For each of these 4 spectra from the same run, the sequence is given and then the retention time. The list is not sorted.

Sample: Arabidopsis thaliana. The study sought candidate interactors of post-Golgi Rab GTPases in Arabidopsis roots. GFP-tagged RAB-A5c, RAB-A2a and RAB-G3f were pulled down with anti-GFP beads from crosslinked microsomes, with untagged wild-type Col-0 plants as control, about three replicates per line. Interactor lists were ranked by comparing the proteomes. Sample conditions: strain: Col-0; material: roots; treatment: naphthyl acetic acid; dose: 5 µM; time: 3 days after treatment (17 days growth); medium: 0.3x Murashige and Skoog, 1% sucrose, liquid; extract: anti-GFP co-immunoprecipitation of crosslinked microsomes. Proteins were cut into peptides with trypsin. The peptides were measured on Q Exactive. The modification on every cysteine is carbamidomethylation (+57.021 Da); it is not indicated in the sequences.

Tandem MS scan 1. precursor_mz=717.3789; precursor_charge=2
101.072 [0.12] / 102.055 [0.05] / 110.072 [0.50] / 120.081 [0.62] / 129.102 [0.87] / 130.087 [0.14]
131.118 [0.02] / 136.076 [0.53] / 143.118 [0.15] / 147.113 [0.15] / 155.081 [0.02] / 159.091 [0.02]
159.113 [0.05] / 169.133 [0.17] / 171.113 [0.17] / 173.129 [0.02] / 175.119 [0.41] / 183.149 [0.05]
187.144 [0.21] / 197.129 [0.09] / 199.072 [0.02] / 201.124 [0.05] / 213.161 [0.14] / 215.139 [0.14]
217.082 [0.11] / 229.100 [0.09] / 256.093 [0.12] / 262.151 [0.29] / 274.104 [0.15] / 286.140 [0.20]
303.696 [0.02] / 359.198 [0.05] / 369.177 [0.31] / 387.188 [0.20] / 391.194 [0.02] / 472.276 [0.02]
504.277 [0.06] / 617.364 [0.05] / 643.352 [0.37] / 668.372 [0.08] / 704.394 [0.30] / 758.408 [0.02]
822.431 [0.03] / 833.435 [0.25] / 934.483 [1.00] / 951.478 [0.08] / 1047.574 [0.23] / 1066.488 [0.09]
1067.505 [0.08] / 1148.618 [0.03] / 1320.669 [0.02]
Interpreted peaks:
175.119,y1
262.151,y2
391.194,y3
504.277,y4
617.364,y5
704.394,y6
833.435,y7
934.483,y8
1047.574,y9
1148.618,y10
1320.669,y12
171.113,b2
286.140,b3
387.188,b4
369.177,b4-H2O
143.118,a2
173.129,internal SL-CO
187.144,internal TI-CO
197.129,internal TI-H2O
199.072,internal DT-H2O
201.124,internal SL
215.139,internal TI
217.082,internal DT
256.093,internal GDT-H2O
274.104,internal GDT
102.055,imm. E
Suggested sequence: LGDTITESLLESR
ID confidence: 0.99
Other candidates: none in contention
RT (min): 70.3

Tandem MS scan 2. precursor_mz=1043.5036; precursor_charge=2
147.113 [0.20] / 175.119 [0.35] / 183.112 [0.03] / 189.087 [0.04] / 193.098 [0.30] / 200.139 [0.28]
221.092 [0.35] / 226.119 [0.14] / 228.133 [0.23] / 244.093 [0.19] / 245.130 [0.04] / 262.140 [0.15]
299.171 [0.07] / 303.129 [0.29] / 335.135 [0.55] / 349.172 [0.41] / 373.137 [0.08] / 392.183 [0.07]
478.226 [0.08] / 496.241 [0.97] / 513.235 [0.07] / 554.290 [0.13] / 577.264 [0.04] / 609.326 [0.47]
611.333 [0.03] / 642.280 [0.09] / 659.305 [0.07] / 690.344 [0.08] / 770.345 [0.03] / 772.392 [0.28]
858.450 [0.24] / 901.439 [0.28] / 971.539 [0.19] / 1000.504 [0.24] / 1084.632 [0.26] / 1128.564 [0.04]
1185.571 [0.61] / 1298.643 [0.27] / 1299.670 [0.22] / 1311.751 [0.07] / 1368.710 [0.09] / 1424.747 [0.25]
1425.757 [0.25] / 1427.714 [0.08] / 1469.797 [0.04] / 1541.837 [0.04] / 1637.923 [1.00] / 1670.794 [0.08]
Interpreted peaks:
147.113,y1
262.140,y2
349.172,y3
496.241,y4
609.326,y5
772.392,y6
1000.504,y8
1128.564,y9
1298.643,y11
1427.714,y12
1670.794,y14
189.087,b2
303.129,b3
659.305,b6
901.439,b8
1185.571,b11
478.226,y4-H2O
513.235,b5-NH3
642.280,b6-NH3
770.345,b7-H2O
200.139,internal NL-CO
228.133,internal NL
244.093,internal NE
299.171,internal LGQ
373.137,internal NEE
392.183,internal VEY
Suggested sequence: TSNLNEELGQVEYIFSDK
ID confidence: 0.99
Other candidates: none in contention
RT (min): 91.1

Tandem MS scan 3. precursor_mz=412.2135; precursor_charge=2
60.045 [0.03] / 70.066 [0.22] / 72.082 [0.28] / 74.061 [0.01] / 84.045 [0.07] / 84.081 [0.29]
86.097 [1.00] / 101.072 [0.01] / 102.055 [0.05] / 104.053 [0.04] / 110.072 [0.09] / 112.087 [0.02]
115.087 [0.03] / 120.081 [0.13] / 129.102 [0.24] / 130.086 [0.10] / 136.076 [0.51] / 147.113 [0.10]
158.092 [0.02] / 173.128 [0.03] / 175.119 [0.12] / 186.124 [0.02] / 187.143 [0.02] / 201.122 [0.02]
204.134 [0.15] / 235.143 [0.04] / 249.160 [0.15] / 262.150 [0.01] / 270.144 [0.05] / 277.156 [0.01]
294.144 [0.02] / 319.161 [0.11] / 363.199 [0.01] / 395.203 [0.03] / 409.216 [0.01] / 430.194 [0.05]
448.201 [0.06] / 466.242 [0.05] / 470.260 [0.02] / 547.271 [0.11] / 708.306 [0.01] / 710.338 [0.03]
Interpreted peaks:
147.113,y1
204.134,y2
319.161,y3
448.201,y4
547.271,y5
710.338,y6
277.156,b2
129.102,y1-H2O
130.086,y1-NH3
186.124,y2-H2O
430.194,y4-H2O
249.160,a2
72.082,imm. V
84.045,imm. E-H2O
84.081,imm. K-NH3
86.097,imm. L/I
102.055,imm. E
136.076,imm. Y
Suggested sequence: LYVEDGK
ID confidence: 0.99
Other candidates: none in contention
RT (min): 29.1

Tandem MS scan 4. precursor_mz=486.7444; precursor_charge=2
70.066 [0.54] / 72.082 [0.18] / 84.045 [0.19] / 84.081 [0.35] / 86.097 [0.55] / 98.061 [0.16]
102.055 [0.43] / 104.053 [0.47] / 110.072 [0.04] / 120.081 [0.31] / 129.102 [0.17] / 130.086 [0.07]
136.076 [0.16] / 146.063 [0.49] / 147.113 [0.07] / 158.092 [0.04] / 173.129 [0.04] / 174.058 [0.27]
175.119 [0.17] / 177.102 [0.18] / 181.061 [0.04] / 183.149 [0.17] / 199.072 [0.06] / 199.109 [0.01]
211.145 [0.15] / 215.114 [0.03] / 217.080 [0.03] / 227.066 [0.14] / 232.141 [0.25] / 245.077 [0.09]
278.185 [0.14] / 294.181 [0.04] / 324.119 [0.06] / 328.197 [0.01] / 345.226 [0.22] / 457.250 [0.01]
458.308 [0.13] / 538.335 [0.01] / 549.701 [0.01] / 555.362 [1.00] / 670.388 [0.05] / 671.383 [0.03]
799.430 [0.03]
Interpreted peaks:
175.119,y1
232.141,y2
345.226,y3
458.308,y4
555.362,y5
278.185,y5²⁺
670.388,y6
799.430,y7
174.058,b1
158.092,y1-NH3
215.114,y2-NH3
328.197,y3-NH3
538.335,y5-NH3
146.063,a1
183.149,internal PL-CO
211.145,internal PL
217.080,internal ED-CO
227.066,internal ED-H2O
245.077,internal ED
70.066,imm. P
84.045,imm. E-H2O
86.097,imm. L/I
102.055,imm. E
104.053,imm. M
Suggested sequence: (+42.01)-MEDPLIGR
ID confidence: 0.99
Other candidates: none in contention
RT (min): 68.4